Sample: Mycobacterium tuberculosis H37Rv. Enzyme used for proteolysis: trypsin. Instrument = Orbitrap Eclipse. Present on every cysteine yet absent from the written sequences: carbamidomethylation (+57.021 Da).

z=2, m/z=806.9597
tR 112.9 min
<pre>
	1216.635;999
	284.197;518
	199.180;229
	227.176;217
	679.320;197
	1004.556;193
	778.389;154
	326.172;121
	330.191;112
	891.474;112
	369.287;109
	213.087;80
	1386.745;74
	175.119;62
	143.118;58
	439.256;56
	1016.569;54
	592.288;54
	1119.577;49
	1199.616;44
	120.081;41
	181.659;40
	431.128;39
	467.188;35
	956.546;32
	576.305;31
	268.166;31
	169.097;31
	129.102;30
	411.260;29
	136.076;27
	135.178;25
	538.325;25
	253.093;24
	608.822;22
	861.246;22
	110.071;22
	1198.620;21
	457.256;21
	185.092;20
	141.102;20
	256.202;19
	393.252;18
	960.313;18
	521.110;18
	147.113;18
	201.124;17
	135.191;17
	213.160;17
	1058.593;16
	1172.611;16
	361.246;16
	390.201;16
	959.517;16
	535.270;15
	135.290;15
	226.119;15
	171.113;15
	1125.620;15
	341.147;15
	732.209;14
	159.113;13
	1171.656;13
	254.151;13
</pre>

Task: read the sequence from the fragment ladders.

The precursor at m/z 806.9597 with charge 2+ has a neutral mass of 1611.905 Da.

We read the y series from the C-terminus, starting from water plus a proton (19.018):
y1 175.119: +156.101 = R
y? 535.270: +360.151 = residues left unassigned
y? 592.288: +57.018 = G
y? 679.320: +87.032 = S
y? 778.389: +99.069 = V
y? 891.474: +113.085 = L/I
y? 1004.556: +113.082 = L/I
y? 1119.577: +115.021 = D
y? 1216.635: +97.058 = P
y? 1386.745: +170.110 = a gap that may be A + V, or G + L/I (this step gives no order)
Mass difference, last y ion to MH+: 226.17 = a gap consistent with L/I + L/I

b series, reading in from the N-terminus, initial value a proton (1.007):
b2 227.176: +226.169 = a gap consistent with L/I + L/I
b3 284.197: +57.021 = G

From b 284.197, y 1216.635 and the neutral mass: 113.09 = L/I

Together the steps give {226.169}GLPDLLVSG{360.151}R, with each open stretch written as its mass. Leu and Ile weigh the same, so both are written L.

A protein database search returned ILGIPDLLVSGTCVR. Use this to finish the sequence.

226.169 Da is IL, whose residues add up to 226.168.
360.151 Da is TC[+57.0215]V, whose residues add up to 360.147.
The peptide's calculated mass is 1611.902 Da.

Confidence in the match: 99%
Peak assignments:
- y11+, 1216.635
- b3+, 284.197
- a2+, 199.180
- b2+, 227.176
- y6+, 679.320
- y9+, 1004.556
- y7+, 778.389
- internal IPD, 326.172
- y8+, 891.474
- internal PD, 213.087
- y13+, 1386.745
- y1+, 175.119
- internal LG-CO, 143.118
- internal IPDL, 439.256
- y5+, 592.288
- y10+, 1119.577
- y11-NH3+, 1199.616
- internal GIP, 268.166
- internal PDLLV, 538.325
- y11++, 608.822
- y11-H2O+, 1198.620
- internal PD-CO, 185.092
- a3+, 256.202
- internal LV, 213.160
- y4+, 535.270
- internal LG, 171.113